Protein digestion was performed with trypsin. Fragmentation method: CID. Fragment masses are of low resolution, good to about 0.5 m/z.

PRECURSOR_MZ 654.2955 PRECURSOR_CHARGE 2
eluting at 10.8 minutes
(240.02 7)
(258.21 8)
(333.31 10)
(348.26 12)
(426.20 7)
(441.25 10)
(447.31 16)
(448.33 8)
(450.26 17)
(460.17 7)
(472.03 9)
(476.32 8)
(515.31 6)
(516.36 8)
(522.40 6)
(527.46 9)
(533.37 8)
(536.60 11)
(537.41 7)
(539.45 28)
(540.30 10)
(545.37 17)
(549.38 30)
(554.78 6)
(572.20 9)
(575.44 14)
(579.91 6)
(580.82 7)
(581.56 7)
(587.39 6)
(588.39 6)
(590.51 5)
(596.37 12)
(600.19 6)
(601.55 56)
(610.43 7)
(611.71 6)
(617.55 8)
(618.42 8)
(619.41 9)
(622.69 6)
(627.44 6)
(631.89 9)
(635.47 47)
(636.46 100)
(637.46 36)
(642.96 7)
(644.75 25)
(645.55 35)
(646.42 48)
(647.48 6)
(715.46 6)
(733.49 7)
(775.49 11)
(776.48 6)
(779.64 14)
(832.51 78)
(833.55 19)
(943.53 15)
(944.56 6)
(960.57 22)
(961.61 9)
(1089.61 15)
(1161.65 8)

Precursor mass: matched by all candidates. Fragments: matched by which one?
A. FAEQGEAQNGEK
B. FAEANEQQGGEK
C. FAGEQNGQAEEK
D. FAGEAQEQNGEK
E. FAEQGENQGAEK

FAEQGEAQNGEK, labeled A. b and y ions matched: 15 for A, 10 for B, 10 for C, 11 for D and 13 for E.

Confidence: 99%
Peak labels: 333.31 = y3+, 447.31 = y4+, 575.44 = y5+, 646.42 = y6+, 775.49 = y7+, 832.51 = y8+, 960.57 = y9+, 1089.61 = y10+, 545.37 = y10++, 580.82 = y11++, 348.26 = b3+, 476.32 = b4+, 533.37 = b5+, 733.49 = b7+, 1161.65 = b11+, 258.21 = y2-H2O+, 943.53 = y9-NH3+, 472.03 = y9-H2O++, 515.31 = b5-H2O+, 516.36 = b5-NH3+, 715.46 = b7-H2O+, 645.55 = precursor-H2O++, 647.48 = y6+ iso1, 776.48 = y7+ iso1, 833.55 = y8+ iso1, 944.56 = y9-NH3+ iso1, 961.61 = y9+ iso1